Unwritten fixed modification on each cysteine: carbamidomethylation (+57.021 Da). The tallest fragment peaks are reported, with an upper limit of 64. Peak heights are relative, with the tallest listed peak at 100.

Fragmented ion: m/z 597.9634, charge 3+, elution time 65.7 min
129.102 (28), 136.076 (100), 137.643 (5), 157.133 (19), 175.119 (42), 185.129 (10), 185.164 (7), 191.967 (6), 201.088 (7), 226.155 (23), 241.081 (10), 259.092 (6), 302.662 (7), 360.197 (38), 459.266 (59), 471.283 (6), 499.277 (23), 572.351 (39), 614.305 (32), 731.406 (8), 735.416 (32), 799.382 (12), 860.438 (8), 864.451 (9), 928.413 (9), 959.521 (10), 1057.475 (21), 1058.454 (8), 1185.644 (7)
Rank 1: RGWVDGQEEYLVANR (prob. 99%)
Precursor mass error: -0.9 ppm
Matched intensity: 74%
Backbone bonds with an ion: 9 of 14
Precursor neutral mass: 1790.868 Da
Stretches of unproven order: R1-V4, G6-Q7, A13-N14
Assigned peaks:
  175.119 y1
  360.197 y3
  459.266 y4
  572.351 y5
  735.416 y6
  864.451 y7
  499.277 b4
  614.305 b5
  799.382 b7
  928.413 b8
  1057.475 b9
  471.283 a4
  241.081 int(EE-H2O)
  259.092 int(EE)
  136.076 immonium Y

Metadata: The sample was taken from Microbacterium sp. LEw-1055. The sample: strain: Viu22. The peptides come from proteins digested with trypsin. The instrument was Q Exactive HF.